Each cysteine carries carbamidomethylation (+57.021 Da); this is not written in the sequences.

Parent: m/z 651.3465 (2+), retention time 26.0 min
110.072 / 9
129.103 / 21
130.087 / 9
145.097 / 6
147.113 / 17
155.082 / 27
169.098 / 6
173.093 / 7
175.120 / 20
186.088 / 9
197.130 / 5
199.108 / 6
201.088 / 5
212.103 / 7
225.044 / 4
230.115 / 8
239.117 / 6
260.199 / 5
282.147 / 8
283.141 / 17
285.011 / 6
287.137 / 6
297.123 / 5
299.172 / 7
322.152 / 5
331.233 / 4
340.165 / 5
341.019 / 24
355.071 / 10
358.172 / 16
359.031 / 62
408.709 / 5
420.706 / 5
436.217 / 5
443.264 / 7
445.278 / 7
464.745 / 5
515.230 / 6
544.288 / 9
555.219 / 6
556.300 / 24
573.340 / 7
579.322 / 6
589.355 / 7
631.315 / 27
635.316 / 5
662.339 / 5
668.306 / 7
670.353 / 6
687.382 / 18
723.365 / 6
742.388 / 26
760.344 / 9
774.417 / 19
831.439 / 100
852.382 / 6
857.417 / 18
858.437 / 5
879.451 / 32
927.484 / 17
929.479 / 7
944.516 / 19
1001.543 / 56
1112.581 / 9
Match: ATQGLGSNQNALK
Est. probability: 99%
Molecular formula: C53H92N18O20
Precursor mass error: +3.8 ppm
Explained intensity: 56%
Protein match: Calpain-8 (CAPN8, A6NHC0)
Location: 14-26
Neutral mass: 1300.678 Da
Order not shown by the fragments: A1-T2
Ions assigned: 147.113 y1, 260.199 y2, 331.233 y3, 445.278 y4, 573.340 y5, 687.382 y6, 774.417 y7, 831.439 y8, 944.516 y9, 1001.543 y10, 173.093 b2, 358.172 b4, 857.417 b9, 129.103 y1-H2O, 130.087 y1-NH3, 556.300 y5-NH3, 670.353 y6-NH3, 927.484 y9-NH3, 1112.581 y11-NH3, 155.082 b2-H2O, 283.141 b3-H2O, 340.165 b4-H2O, 145.097 a2, 186.088 int QG, 212.103 int TQ-H2O, 230.115 int TQ, 287.137 int TQG, 299.172 int QGL

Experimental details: Taxonomy: Homo sapiens. Fragmentation was done with HCD.